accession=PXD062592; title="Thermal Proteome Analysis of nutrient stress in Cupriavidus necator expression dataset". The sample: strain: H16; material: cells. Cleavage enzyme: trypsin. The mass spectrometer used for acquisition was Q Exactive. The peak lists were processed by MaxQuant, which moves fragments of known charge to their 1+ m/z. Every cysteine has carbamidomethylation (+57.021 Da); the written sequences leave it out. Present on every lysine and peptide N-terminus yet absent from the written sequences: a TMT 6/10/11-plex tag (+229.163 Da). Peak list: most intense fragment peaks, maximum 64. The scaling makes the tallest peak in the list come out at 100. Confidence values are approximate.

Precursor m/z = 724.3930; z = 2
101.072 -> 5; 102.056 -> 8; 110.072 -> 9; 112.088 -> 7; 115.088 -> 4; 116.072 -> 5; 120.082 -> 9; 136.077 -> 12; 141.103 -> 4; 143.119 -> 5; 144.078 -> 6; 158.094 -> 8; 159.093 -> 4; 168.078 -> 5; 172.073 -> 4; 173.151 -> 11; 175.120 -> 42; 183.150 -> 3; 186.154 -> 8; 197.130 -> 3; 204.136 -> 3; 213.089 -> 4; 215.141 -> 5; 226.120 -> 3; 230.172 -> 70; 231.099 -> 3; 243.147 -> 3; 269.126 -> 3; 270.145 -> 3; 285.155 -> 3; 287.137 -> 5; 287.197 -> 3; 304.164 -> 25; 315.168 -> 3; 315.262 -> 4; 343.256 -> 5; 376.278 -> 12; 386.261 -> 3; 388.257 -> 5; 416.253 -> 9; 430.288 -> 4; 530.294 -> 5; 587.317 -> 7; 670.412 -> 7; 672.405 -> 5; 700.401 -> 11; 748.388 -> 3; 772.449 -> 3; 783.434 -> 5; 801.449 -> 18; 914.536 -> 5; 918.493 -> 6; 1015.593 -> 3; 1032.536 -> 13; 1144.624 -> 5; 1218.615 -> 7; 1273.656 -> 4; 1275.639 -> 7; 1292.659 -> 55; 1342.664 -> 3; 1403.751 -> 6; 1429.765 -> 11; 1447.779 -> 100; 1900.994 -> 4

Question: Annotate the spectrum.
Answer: 175.120 (y1) | 304.164 (y2) | 748.388 (y6) | 918.493 (y8) | 1032.536 (y9) | 416.253 (b1) | 530.294 (b2) | 587.317 (b3) | 700.401 (b4) | 801.449 (b5) | 914.536 (b6) | 1015.593 (b7) | 1144.624 (b8) | 1273.656 (b9) | 158.094 (y1-NH3) | 287.137 (y2-NH3) | 315.168 (y5-H2O^2) | 783.434 (b5-H2O) | 388.257 (a1) | 672.405 (a4) | 1447.779 (parent) | 285.155 (internal-NGL) | 102.056 (Imm-E) | 112.088 (Imm-R-NH3) | 159.093 (Imm-W) | 230.172 (cleaved tag)

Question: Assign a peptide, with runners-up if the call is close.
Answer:
1. WNGLTITEER (prob. 99%)

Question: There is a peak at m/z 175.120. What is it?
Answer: The annotation at m/z 175.120 is y1, which stands for the last residue (R), charge 1+.

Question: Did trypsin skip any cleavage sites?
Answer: It has none.